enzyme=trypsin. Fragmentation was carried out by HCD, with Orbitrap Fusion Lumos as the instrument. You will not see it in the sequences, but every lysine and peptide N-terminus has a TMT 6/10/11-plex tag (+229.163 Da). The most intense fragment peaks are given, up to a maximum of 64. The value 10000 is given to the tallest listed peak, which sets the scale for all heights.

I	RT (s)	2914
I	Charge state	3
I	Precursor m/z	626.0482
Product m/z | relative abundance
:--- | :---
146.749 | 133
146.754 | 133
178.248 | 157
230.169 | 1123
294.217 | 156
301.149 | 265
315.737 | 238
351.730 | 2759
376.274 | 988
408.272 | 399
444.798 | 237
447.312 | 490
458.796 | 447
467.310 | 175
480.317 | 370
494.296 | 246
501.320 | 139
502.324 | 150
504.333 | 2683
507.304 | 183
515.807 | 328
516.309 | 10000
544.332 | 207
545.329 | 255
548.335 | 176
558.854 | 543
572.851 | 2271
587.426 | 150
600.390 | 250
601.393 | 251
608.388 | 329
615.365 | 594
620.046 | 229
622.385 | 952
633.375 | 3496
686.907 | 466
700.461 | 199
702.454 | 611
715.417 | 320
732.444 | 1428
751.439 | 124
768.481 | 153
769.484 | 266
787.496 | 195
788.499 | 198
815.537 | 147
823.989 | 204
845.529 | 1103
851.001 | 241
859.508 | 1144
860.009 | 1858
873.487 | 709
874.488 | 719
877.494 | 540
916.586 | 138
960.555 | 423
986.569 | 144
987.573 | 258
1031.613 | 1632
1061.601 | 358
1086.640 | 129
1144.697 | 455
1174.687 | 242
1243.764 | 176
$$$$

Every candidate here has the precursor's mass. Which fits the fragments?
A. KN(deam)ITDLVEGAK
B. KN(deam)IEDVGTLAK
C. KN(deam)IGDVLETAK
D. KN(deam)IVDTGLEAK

A

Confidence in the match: 0.99
Annotation:
mz,ion
230.169,cleaved tag
294.217,b1^2+
351.730,b2^2+
376.274,y1
408.272,b3^2+
447.312,y2
458.796,b4^2+
504.333,y3
507.304,b5-H2O^2+
516.309,b5^2+
572.851,b6^2+
587.426,b1
615.365,y4-H2O
620.046,precursor-H2O^3+
622.385,b7^2+
633.375,y4
686.907,b8^2+
702.454,b2
715.417,b9^2+
732.444,y5
815.537,b3
845.529,y6
916.586,b4
960.555,y7
1031.613,b5
1061.601,y8
1144.697,b6
1174.687,y9
1243.764,b7